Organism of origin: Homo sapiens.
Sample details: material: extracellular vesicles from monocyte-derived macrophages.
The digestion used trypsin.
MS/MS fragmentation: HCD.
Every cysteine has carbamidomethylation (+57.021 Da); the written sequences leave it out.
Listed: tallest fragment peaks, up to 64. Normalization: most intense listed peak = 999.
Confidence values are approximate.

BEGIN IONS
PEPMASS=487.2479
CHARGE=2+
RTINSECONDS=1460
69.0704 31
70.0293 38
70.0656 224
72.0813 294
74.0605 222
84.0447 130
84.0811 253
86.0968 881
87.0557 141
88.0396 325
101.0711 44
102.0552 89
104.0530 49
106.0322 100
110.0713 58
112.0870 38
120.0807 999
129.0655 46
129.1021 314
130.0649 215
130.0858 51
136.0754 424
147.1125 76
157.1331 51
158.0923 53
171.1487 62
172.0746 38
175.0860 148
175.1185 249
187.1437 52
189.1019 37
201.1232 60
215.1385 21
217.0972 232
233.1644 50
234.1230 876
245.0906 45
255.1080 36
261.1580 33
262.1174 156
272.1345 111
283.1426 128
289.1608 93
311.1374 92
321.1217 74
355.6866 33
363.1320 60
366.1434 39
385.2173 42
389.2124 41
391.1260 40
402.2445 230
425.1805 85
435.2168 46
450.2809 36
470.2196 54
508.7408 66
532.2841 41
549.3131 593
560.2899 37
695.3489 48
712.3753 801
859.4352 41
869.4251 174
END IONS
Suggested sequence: NFYFINR
How sure: very strong, 99%
Also possible: -
PTMs: none
Theoretical neutral mass: 972.4818 Da
Mass error: -0.5 ppm
Matched intensity: 61%
Bond coverage: 6 of 6
Observed mass: 972.481 Da
Interpreted peaks: imm L/I (86.0968); a1 (87.0557); imm R-NH3 (112.0870); imm F (120.0807); imm Y (136.0754); y1-NH3 (158.0923); y1 (175.1185); int(FI-CO) (233.1644); a2 (234.1230); b2-NH3 (245.0906); int(FI) (261.1580); b2 (262.1174); y2-NH3 (272.1345); int(FY-CO) (283.1426); y2 (289.1608); int(FY) (311.1374); y3-NH3 (385.2173); y3 (402.2445); b3 (425.1805); y4-NH3 (532.2841); y4 (549.3131); y5-NH3 (695.3489); y5 (712.3753); y6 (859.4352)